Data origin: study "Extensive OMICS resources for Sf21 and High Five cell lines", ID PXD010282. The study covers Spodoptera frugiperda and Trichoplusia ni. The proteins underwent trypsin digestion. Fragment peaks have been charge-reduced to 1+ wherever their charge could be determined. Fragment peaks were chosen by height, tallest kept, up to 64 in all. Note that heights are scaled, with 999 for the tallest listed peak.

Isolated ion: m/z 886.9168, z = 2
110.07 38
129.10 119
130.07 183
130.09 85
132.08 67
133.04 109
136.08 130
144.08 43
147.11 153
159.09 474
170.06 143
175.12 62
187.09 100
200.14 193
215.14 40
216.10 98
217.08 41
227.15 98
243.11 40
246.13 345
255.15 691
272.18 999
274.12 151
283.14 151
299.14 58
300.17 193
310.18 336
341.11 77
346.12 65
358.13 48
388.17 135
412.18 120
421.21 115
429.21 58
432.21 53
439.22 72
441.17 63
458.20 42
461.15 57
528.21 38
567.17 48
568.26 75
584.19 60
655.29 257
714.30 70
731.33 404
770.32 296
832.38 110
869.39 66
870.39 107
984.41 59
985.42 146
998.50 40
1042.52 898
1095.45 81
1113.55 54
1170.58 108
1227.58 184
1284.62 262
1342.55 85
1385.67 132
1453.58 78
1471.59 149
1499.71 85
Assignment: C(cam)LNTGGGAPLTPAMC(cam)PR, 0.99
Modified residues: carbamidomethylation on C1 and carbamidomethylation on C15
Formula: C72H121N23O23S3
Theoretical neutral mass: 1771.8168 Da
Bond coverage: 9 of 16
Measured neutral mass: 1771.819 Da
Explained peaks:
mz,ion
133.04,a(1)
175.12,y(1)
215.14,int. LT
216.10,int. NT
243.11,int. GGGA
246.13,a(2)
274.12,b(2)
388.17,b(3)
432.21,y(3)
731.33,y(6)
832.38,y(7)
1113.55,y(10)
1170.58,y(11)
1284.62,y(13)
1385.67,y(14)
1499.71,y(15)